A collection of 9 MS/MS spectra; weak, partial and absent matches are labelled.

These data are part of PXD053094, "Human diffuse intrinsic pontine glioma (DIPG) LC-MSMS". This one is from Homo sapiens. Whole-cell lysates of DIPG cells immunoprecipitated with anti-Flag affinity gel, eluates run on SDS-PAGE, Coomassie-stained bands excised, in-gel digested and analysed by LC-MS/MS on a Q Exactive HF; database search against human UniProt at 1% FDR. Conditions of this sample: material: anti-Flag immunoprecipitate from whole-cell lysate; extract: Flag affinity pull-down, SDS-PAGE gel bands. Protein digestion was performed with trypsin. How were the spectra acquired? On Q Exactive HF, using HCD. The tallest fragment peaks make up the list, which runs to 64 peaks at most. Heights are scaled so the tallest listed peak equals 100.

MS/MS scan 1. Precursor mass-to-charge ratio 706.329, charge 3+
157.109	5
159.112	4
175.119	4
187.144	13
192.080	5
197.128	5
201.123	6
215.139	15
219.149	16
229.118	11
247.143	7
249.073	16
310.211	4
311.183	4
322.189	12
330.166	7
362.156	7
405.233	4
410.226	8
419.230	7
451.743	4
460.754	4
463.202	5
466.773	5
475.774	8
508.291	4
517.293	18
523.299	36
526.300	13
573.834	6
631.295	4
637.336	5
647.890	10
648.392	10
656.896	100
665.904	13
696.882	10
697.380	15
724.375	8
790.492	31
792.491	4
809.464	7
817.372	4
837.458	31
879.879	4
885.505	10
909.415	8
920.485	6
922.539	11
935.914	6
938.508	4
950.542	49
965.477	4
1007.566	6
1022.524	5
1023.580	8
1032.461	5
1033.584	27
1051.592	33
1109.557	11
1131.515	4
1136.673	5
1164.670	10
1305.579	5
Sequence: FVIDEAHC(+71.04)VSQWGHDFR
Confidence: possible
Competing matches: none found
Fragment matches:
ion	m/z
a2	219.149
y2	322.189
b2	247.143
y15++	935.914
y8	1032.461
y10	1305.579
y1-H2O	157.109
y1	175.119
y6	817.372
y9	1131.515
y5	631.295

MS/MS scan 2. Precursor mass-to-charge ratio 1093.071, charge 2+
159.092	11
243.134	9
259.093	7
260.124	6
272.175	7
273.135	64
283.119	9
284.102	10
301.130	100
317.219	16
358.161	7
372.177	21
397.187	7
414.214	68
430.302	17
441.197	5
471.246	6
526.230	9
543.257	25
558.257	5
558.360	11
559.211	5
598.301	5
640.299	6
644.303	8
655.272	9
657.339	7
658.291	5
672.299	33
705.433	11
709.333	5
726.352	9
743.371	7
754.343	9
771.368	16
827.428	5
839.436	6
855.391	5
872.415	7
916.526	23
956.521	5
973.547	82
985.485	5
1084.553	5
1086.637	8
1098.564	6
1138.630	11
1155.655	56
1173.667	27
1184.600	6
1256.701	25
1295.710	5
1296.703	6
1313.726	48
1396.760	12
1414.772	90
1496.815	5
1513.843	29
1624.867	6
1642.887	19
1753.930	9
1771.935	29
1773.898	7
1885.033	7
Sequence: ERQEESLSAR(+14.02)PALETEGLR
Confidence: unlikely
Competing matches: ERQEESLSARPALETE(+14.02)GLR - unlikely; ERQEESLSARPALE(+14.02)TEGLR - unlikely
Fragment matches, assuming the first:
ion	m/z
b3	414.214
y10	1155.655
y12	1313.726
b5	672.299
y14	1513.843
y16	1771.935
b4	543.257
y15	1642.887
y10-NH3	1138.630
b5-NH3	655.272
b4-NH3	526.230
y16-H2O	1753.930
a5	644.303
b3-NH3	397.187
b7	872.415
y15-H2O	1624.867
y12-NH3	1296.703
precursor-NH3++	1084.553
y12-H2O	1295.710
b7-NH3	855.391
y14-NH3	1496.815

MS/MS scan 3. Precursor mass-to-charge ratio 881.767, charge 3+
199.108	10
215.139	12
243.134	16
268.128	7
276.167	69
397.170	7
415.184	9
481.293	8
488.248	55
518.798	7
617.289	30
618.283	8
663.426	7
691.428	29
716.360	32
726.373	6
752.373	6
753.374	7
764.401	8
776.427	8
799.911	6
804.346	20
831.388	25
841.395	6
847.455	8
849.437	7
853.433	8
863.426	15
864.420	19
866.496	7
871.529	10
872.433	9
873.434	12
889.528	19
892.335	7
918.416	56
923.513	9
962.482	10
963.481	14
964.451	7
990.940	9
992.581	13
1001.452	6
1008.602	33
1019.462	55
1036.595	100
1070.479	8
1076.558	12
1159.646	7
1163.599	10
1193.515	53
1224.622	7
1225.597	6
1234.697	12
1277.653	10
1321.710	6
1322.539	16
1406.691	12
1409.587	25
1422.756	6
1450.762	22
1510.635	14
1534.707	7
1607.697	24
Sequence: LGPGRPLPTFPTSEC(+71.04)TSDVEPDTR
Confidence: probable
Competing matches: none found
Fragment matches:
ion	m/z
b10	1036.595
y2	276.167
y8	918.416
y9	1019.462
y4	488.248
y10	1193.515
a10	1008.602
y6	716.360
y5	617.289
b7	691.428
y7	831.388
y12	1409.587
y14	1607.697
b14	1450.762
y14++	804.346
b9	889.528
y11	1322.539
b16++	863.426
y13	1510.635
b12	1234.697
b9-H2O	871.529
internal PT	199.108
internal PTSE	415.184
b5	481.293
b18++	964.451
b10++	518.798
a7	663.426
y9-H2O	1001.452
b13	1321.710

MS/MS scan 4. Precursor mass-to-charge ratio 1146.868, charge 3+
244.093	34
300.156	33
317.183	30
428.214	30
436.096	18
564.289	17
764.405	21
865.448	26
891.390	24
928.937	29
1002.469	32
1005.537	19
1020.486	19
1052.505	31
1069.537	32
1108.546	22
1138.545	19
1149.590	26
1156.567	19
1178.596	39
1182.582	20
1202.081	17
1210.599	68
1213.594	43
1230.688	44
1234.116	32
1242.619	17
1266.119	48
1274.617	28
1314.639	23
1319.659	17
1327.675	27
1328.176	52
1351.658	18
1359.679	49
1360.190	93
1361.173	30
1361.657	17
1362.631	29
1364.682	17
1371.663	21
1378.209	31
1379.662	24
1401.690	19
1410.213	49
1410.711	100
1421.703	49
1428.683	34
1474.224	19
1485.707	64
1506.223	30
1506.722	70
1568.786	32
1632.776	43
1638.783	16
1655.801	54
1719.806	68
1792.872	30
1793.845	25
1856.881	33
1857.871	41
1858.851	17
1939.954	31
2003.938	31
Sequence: unidentified

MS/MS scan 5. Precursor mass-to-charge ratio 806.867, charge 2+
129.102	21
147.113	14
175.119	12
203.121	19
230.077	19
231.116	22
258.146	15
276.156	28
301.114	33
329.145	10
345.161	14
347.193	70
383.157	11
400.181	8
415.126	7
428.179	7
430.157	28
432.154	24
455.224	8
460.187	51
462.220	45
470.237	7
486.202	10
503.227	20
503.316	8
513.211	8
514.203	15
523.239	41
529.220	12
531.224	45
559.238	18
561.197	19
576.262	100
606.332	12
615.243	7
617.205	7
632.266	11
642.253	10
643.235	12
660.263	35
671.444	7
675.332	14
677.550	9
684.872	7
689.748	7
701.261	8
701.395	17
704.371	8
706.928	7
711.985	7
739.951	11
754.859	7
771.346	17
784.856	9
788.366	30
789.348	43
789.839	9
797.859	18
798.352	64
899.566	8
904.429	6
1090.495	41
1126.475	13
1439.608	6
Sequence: RNHDGEC(+71.04)TAAPTNR
Confidence: unlikely
Competing matches: none found
Fragment matches:
ion	m/z
precursor-NH3++	798.352
y10	1090.495
b4	523.239
precursor-H2O++	797.859
b10	1126.475
y1	175.119
y4-NH3	470.237
y8	904.429
y13-NH3	1439.608

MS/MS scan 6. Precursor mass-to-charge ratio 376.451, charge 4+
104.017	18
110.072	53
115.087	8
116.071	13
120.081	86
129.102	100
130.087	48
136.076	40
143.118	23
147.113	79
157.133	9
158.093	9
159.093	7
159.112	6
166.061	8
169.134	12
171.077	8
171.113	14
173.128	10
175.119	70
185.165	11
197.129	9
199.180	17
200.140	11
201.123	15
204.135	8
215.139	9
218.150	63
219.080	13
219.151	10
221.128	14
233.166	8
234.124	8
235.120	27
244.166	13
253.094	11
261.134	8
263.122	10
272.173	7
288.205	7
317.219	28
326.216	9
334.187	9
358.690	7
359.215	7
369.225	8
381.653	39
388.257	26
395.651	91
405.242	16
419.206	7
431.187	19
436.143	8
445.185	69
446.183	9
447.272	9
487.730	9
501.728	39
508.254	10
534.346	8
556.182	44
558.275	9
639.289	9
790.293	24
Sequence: C(+57.02)EHD(+14.02)PHVLLAVAK
Confidence: possible
Competing matches: C(+57.02)E(+14.02)HDPHVLLAVAK - possible
Fragment matches, assuming the first:
ion	m/z
y1-H2O	129.102
b6++	395.651
y1	147.113
b7++	445.185
y2	218.150
imm H	110.072
y1-NH3	130.087
b4	556.182
b8++	501.728
y3	317.219
internal PH	235.120
y4	388.257
b6	790.293
internal AV-CO	143.118
y11+++	405.242
y2-NH3	201.123
internal AV	171.113
y2-H2O	200.140
b9++	558.275
internal PHV	334.187
internal PHVL	447.272
y3++	159.112

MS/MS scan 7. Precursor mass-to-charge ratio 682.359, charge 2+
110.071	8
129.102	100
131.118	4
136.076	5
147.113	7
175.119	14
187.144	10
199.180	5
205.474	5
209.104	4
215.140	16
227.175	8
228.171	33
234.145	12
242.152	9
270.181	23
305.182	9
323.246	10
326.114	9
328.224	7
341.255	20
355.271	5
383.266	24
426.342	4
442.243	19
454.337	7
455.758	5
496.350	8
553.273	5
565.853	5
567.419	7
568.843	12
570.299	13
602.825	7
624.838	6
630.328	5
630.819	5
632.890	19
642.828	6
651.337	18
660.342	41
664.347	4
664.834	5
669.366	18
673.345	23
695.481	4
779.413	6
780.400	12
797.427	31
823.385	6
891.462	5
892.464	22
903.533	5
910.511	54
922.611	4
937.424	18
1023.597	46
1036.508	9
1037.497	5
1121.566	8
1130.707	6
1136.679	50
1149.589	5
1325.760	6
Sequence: TLLVNNNRIC(+47.98)R
Confidence: possible
Competing matches: none found
Fragment matches:
ion	m/z
precursor-H2O++	673.345
y7	937.424
b2	215.140
y1	175.119
a2	187.144
y2	326.114
y8	1036.508
b3	328.224
y6	823.385
y9	1149.589

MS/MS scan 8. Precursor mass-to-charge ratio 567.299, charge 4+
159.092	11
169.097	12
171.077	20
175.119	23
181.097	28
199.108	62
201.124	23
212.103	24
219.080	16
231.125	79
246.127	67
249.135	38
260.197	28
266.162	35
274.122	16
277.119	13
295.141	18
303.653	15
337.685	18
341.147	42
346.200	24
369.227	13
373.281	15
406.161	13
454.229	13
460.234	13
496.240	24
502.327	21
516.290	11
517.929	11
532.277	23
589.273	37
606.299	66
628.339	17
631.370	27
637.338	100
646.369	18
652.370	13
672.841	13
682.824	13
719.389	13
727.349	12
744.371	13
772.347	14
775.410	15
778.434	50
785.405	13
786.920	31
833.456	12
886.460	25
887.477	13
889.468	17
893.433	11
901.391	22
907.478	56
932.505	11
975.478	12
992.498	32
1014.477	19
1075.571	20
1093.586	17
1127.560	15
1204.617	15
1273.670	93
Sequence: no reliable match

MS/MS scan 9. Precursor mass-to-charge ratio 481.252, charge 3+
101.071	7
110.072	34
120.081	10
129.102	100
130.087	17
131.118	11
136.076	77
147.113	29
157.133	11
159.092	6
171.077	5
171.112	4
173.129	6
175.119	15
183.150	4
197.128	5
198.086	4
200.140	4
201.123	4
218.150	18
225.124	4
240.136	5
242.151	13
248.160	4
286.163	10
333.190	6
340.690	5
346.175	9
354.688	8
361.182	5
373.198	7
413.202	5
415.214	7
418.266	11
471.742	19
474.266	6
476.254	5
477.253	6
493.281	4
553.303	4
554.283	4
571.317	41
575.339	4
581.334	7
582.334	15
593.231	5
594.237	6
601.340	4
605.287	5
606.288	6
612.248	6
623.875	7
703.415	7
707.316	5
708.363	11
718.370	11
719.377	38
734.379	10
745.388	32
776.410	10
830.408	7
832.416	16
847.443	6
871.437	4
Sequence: KAEELHYPLGER
Confidence: confident
Competing matches: none found
Fragment matches:
ion	m/z
imm Y	136.076
b5	571.317
imm H	110.072
y1	175.119
b6	708.363
b5++	286.163
y6	734.379
b6-NH3++	346.175
b6++	354.688
y4	474.266
y3	361.182
b2	200.140
b7	871.437
b5-H2O	553.303
b5-NH3	554.283